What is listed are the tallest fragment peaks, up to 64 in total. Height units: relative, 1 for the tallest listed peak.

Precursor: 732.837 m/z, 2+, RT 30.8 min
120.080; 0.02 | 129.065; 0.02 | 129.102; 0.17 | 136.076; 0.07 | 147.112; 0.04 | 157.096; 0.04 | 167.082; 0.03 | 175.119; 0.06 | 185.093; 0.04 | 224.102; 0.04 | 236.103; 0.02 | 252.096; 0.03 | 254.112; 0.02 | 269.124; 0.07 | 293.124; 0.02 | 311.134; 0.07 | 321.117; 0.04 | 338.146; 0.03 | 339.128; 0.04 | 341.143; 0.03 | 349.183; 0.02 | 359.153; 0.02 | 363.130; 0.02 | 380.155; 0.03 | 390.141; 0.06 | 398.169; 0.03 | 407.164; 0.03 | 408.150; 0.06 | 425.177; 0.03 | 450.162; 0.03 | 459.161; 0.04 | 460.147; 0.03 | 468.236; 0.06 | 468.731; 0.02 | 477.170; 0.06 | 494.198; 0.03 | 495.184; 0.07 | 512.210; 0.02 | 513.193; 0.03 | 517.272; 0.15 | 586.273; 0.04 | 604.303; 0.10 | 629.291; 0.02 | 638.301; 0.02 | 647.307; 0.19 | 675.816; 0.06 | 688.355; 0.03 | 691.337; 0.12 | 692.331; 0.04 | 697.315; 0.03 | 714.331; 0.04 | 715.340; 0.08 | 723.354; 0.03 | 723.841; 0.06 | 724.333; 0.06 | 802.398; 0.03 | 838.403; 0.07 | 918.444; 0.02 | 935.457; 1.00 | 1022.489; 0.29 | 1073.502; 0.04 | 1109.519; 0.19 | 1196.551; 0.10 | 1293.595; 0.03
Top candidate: NGPSSSPFSSPASSR
Match probability: 0.99
Mods: none
Share of listed intensity explained: 65%
Bond coverage: 12 of 14
Precursor neutral mass: 1463.659 Da
Order not fixed by the main ion series: P11-A12
Fragment annotation:
ion	m/z
imm F	120.080
internal PS-CO	157.096
internal PS-H2O	167.082
y1	175.119
internal PS	185.093
b3-NH3	252.096
b3	269.124
b4-H2O	338.146
b4-NH3	339.128
y3	349.183
internal PSSS	359.153
b5-H2O	425.177
y9 2+	468.236
b6-H2O	512.210
b6-NH3	513.193
y5	517.272
y6	604.303
y13-H2O 2+	638.301
y13 2+	647.307
y14 2+	675.816
y7	691.337
y8	838.403
y9	935.457
y10	1022.489
y11	1109.519
y12	1196.551
y13	1293.595

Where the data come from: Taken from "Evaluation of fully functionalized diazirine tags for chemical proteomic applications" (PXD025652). The sample was taken from Homo sapiens. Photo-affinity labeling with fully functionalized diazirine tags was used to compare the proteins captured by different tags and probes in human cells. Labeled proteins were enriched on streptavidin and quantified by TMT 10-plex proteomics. The proteins underwent trypsin digestion. Spectra from Orbitrap Fusion Lumos, fragmentation method HCD.